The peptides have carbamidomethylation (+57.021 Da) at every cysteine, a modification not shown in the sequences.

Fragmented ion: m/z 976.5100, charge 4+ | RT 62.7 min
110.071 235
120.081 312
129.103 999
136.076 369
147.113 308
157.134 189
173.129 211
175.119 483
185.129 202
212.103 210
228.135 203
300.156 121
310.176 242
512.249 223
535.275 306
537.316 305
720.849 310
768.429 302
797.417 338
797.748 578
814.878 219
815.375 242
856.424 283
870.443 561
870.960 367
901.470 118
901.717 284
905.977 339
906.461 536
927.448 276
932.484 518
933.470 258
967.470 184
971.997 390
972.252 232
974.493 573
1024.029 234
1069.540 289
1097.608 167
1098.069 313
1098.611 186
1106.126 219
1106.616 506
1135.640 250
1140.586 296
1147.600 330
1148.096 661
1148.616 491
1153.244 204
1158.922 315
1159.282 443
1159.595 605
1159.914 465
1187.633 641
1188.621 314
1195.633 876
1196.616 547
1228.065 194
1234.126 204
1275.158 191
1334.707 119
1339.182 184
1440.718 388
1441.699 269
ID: DAIKPNLMQTLEGTPVFVHAGPFANIAHGNSSIIADR selected as M+1, 0.85 / none of these, 0.15
Calculated monoisotopic mass: 3900.9945 Da; Share of listed intensity explained: 35%; Bond coverage: 12 of 36; Taxon: Homo sapiens; Precursor neutral mass: 3902.011 Da (M+1 peak); Order not shown by the fragments: D1-I3, P5-L11, E12-T14, P15-F17, G21-I26, G29-D36
Peaks accounted for:
110.071 235 imm(H)
120.081 312 imm(F)
129.103 999 ?
136.076 369 ?
147.113 308 ?
157.134 189 ?
173.129 211 ?
175.119 483 y1+
185.129 202 ?
212.103 210 ?
228.135 203 ?
300.156 121 b3+
310.176 242 ?
512.249 223 ?
535.275 306 y10++
537.316 305 ?
720.849 310 ?
768.429 302 ?
797.417 338 y23+++
797.748 578 y23+++ M+1
814.878 219 ?
815.375 242 ?
856.424 283 ?
870.443 561 y17++
870.960 367 ?
901.470 118 y34++++
901.717 284 y34++++ M+1
905.977 339 y18++
906.461 536 ?
927.448 276 ?
932.484 518 y9+
933.470 258 ?
967.470 184 ?
971.997 390 precursor-NH3++++
972.252 232 precursor-NH3++++ M+1
974.493 573 y19++
1024.029 234 y20++
1069.540 289 y10+
1097.608 167 ?
1098.069 313 ?
1098.611 186 ?
1106.126 219 ?
1106.616 506 ?
1135.640 250 ?
1140.586 296 y11+
1147.600 330 ?
1148.096 661 ?
1148.616 491 ?
1153.244 204 ?
1158.922 315 y33+++
1159.282 443 ?
1159.595 605 ?
1159.914 465 ?
1187.633 641 ?
1188.621 314 ?
1195.633 876 y23++
1196.616 547 ?
1228.065 194 ?
1234.126 204 ?
1275.158 191 ?
1334.707 119 ?
1339.182 184 y26++
1440.718 388 ?
1441.699 269 ?

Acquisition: The origin of the sample is Homo sapiens. The proteins underwent trypsin digestion. Fragment ions were generated by HCD.